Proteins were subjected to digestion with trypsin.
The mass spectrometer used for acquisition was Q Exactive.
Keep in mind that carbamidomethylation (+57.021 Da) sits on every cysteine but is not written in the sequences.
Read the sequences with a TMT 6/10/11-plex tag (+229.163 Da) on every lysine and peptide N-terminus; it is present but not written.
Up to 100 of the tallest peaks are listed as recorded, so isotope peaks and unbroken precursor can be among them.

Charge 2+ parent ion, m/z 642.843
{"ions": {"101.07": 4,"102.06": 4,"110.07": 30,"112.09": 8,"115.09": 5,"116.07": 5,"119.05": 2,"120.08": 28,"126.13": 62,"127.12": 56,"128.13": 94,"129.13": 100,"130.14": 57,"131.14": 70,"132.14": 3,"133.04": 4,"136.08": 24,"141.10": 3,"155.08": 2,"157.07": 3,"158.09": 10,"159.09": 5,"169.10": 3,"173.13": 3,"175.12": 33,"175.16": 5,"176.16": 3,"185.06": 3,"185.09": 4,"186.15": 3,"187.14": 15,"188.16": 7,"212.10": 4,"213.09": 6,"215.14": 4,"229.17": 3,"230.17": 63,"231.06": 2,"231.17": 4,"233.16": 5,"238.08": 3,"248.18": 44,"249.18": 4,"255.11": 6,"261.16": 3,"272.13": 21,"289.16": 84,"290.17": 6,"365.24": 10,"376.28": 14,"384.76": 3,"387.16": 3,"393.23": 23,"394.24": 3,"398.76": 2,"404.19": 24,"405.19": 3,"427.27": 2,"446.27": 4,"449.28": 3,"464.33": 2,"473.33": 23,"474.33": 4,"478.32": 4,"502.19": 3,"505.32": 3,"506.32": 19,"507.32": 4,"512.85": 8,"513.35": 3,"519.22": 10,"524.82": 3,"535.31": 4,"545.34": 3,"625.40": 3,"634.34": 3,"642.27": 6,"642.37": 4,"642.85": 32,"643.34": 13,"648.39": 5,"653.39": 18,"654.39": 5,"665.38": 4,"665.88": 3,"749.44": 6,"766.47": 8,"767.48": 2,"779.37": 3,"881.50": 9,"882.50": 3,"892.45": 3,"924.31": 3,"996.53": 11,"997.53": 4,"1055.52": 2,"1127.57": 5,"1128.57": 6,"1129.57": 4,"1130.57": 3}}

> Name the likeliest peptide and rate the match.
YLFLN[Deamidated]DNR
Chance of being right: 99%

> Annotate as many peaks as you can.
  129.13 reporter ion
  128.13 reporter ion
  289.16 y2
  131.14 reporter ion
  230.17 cleaved tag
  126.13 reporter ion
  130.14 reporter ion
  127.12 reporter ion
  175.12 y1
  642.85 prec++
  120.08 F immonium
  136.08 Y immonium
  404.19 y3
  393.23 b1
  272.13 y2-NH3
  653.39 b3
  643.34 prec++ isotope
  996.53 b6
  519.22 y4
  158.09 y1-NH3
  365.24 a1
  881.50 b5
  766.47 b4
  112.09 R-NH3 immonium
  290.17 y2 isotope
  233.16 int LF-CO
  654.39 b3 isotope
  231.17 cleaved tag isotope
  478.32 a2
  997.53 b6 isotope
  387.16 y3-NH3
  625.40 a3
  892.45 y7
  132.14 reporter ion isotope
  502.19 y4-NH3
  779.37 y6
  261.16 int LF
  405.19 y3 isotope
  394.24 b1 isotope
  882.50 b5 isotope
  634.34 prec-NH3++
  231.06 int N[Deamidated]D
  767.48 b4 isotope

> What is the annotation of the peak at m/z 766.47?
The signal at m/z 766.47 corresponds to b4, namely the first 4 residues (YLFL), charge 1+.

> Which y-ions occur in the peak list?
y1, y2, y3, y4, y6 and y7.